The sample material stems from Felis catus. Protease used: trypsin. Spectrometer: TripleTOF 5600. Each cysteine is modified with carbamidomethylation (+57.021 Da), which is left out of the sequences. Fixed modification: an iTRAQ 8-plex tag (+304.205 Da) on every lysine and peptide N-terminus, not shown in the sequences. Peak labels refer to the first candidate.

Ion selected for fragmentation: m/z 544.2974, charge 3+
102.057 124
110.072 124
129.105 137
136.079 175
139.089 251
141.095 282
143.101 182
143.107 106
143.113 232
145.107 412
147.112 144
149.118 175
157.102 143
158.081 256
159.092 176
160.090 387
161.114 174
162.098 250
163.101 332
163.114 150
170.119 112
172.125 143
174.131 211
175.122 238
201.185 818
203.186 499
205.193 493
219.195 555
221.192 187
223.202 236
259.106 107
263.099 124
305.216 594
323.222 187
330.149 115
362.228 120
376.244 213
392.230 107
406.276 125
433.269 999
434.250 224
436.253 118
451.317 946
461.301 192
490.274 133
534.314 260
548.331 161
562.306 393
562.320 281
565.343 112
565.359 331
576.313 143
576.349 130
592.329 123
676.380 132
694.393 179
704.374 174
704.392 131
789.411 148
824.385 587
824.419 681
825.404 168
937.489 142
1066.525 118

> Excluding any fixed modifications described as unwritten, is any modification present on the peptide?
No, none.

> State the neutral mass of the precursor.
Neutral mass = 3 × (m/z − 1.00728) = 1629.870 Da.

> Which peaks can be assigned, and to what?
433.269  b1
451.317  y1
824.419  b4
565.359  y2
562.320  b2
534.314  a2
694.393  y3
548.331  y2-NH3
937.489  b5
676.380  y3-H2O
1066.525  b6

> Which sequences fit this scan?
QEFDLENK
Assignment confidence: confident, 99%

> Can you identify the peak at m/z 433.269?
The m/z 433.269 peak is b1, meaning the first residue (Q), charge 1+.

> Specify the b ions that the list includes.
b1, b2, b4, b5 and b6.